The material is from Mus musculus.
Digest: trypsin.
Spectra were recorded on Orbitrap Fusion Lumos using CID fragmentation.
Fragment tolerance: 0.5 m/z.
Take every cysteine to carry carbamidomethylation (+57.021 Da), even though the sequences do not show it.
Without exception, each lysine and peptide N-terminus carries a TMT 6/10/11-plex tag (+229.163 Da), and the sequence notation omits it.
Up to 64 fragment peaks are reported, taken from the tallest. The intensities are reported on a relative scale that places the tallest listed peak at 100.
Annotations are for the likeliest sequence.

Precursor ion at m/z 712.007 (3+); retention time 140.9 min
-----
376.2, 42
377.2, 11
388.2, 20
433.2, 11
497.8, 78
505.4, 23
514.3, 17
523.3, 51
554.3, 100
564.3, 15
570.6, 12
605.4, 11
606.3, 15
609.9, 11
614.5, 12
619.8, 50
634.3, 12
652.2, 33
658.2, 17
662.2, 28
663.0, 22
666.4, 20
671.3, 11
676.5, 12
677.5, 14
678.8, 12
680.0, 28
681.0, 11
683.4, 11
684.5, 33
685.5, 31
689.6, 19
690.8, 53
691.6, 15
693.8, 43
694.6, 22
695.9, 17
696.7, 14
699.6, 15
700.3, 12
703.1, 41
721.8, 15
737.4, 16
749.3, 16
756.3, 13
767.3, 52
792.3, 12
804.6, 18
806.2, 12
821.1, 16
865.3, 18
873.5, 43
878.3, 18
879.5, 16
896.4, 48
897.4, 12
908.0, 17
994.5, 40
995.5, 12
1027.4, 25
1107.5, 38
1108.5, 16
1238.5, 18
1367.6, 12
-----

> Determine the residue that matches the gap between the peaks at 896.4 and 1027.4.
It works out to 131.0, which fits methionine (M) (residue mass 131.0).

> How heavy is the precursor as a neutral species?
2132.999 Da, calculated as (m/z − 1.00728) × 3.

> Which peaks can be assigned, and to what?
376.2 (y1 +K), 523.3 (y2 +M[+15.9949]), 652.2 (y3 +E), 767.3 (y4 +D), 896.4 (y5 +E), 1027.4 (y6 +M), 514.3 (y6^2), 570.6 (y7^2 +L), 699.6 (y9^2 +QE), 666.4 (b4), 737.4 (b5 +A), 865.3 (b6 +Q), 994.5 (b7 +E), 497.8 (b7^2), 1107.5 (b8 +L), 554.3 (b8^2), 1238.5 (b9 +M), 619.8 (b9^2), 1367.6 (b10 +E), 684.5 (b10^2), 634.3 (y3-H2O), 749.3 (y4-H2O), 377.2 (y1 iso1), 897.4 (y5 iso1), 995.5 (b7 iso1), 1108.5 (b8 iso1)

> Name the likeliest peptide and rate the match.
DYSAAQELMEDEM[+15.9949]K (confident, 99%)